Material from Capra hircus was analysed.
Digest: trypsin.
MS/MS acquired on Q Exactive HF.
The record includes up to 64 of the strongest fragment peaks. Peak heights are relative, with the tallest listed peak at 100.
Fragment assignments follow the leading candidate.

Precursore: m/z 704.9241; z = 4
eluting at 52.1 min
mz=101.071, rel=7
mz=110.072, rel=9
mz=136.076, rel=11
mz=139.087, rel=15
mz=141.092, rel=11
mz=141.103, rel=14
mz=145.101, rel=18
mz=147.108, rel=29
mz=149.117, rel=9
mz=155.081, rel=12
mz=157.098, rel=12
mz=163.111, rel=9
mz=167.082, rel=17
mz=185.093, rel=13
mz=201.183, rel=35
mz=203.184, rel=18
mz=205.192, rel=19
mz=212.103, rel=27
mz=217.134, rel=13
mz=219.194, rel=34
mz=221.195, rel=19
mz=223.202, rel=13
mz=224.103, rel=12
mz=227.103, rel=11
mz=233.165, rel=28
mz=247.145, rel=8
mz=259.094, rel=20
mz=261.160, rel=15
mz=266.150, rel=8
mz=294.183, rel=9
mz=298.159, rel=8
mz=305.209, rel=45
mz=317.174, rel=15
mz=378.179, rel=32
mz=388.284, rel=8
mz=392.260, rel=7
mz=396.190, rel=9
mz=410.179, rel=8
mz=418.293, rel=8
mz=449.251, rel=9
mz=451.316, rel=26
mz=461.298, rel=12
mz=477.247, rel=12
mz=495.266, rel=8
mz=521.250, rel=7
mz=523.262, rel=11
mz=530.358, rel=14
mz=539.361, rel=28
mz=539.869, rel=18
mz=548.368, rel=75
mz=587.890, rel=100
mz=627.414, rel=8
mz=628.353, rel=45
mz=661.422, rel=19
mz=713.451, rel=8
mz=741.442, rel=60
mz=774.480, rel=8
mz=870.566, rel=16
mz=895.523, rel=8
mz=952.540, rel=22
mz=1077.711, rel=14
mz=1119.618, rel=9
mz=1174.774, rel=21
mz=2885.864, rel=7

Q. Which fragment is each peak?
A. [(451.316, "y(1)"), (548.368, "y(2)"), (1077.711, "y(4)"), (539.361, "y(4)^2+"), (1174.774, "y(5)"), (587.890, "y(5)^2+"), (392.260, "y(5)^3+"), (661.422, "y(6)^2+"), (628.353, "b(3)"), (741.442, "b(4)"), (895.523, "b(6)"), (952.540, "b(7)"), (530.358, "y(2)-18"), (713.451, "a(4)"), (212.103, "PGG internal"), (627.414, "PPK(+304.21) internal"), (774.480, "FPPK(+304.21) internal"), (305.209, "cleaved tag")]

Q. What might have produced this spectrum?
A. (+304.21)-PPELPGGPSVFIFPPK(+304.21)PK(+304.21)
Estimated confidence: 99%